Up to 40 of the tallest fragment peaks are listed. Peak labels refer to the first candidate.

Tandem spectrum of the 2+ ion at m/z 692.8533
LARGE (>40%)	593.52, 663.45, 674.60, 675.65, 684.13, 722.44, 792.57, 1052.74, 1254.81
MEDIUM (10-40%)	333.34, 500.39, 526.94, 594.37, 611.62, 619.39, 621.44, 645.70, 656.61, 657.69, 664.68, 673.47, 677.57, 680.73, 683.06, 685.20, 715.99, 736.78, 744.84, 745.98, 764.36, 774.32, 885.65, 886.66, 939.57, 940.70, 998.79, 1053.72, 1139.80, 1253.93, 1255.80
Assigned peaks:
- y3, 333.34
- b5, 500.39
- y5, 593.52
- y5 13C, 594.37
- b6, 663.45
- precursor-H2O(2+), 684.13
- y6, 722.44
- b7, 792.57
- y7, 885.65
- y7 13C, 886.66
- b8, 939.57
- b8 13C, 940.70
- y8, 998.79
- b9, 1052.74
- b9 13C, 1053.72
- b10, 1139.80
- b11, 1253.93
Proposed peptide: VASELYEFLSNL, probability 99%
Chemical formula: C64H97N13O21; Mass error: -0.1 ppm; Intensity explained: 46%; Cleavages seen: 8 of 11; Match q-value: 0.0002; Neutral mass: 1383.692 Da; Residues whose order the peaks leave open: V1-E4

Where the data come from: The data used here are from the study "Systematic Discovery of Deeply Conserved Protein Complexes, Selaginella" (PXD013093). In terms of species, the sample is from Selaginella moellendorffii. Recorded for this sample: run type: fraction series; material: green tissue; extract: native protein extract, size exclusion chromatography; fraction: SEC fraction 04. Protease used: trypsin. Measurements were performed with Orbitrap Fusion Lumos as the instrument. Fragment m/z values are accurate only to about 0.5.